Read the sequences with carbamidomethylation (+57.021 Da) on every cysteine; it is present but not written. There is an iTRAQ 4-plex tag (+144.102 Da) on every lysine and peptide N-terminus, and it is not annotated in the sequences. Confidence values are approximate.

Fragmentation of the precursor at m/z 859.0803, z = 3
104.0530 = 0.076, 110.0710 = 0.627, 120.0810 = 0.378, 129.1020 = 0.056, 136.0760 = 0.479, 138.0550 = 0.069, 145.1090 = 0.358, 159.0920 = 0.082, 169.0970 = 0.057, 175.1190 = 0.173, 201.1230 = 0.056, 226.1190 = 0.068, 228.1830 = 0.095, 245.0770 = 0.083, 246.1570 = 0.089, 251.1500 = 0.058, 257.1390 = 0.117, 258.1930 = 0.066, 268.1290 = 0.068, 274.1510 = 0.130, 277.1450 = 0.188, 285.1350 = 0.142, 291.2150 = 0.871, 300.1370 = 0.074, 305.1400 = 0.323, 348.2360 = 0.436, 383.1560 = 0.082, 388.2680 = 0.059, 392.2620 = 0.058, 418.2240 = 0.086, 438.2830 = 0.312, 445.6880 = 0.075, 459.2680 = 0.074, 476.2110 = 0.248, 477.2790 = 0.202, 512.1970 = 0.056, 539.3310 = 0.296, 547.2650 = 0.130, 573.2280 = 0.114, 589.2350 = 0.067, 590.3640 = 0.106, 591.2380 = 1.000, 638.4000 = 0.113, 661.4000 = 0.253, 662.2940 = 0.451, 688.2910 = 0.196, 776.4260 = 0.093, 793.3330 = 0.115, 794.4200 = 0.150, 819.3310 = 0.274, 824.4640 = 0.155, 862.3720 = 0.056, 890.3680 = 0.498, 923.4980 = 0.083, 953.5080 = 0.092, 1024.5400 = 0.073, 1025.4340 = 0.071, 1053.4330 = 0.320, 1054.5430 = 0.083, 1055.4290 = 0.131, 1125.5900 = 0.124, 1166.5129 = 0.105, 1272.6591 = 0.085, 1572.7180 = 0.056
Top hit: ESDDPMAYIHFTAEGEVTFK (confident)
PTMs: only the fixed ones
Molecular formula: C110[13C]6H171N25[15N]2O37S
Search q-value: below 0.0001
Organism: Mus musculus
Order not fixed by the main ion series: S2-D3, G15-E16
Ion assignments: 104.0530 [immonium M], 110.0710 [immonium H], 120.0810 [immonium F], 136.0760 [immonium Y], 145.1090 [tag ion], 201.1230 [VT internal], 246.1570 [a1], 251.1500 [IH internal], 257.1390 [HF-CO internal], 274.1510 [b1], 285.1350 [HF internal], 291.2150 [y1], 300.1370 [PMA internal], 438.2830 [y2], 476.2110 [b3], 539.3310 [y3], 573.2280 [b4-H2O], 591.2380 [b4], 638.4000 [y4], 688.2910 [b5], 819.3310 [b6], 824.4640 [y6], 862.3720 [a7], 890.3680 [b7], 953.5080 [y7], 1024.5400 [y8], 1025.4340 [a8], 1053.4330 [b8], 1125.5900 [y9], 1166.5129 [b9], 1272.6591 [y10]

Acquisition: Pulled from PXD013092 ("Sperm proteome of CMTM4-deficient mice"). The sample under study is from Mus musculus. Cmtm4 knockout mice made by CRISPR-Cas9 show male infertility. Sperm proteins from pooled knockout and wild-type mice were compared by iTRAQ-labelled quantitative proteomics. Sample conditions: material: sperm; itraq mix: Cmtm4 knockout and wild type. The sample was digested using trypsin. MS/MS acquired on Q Exactive.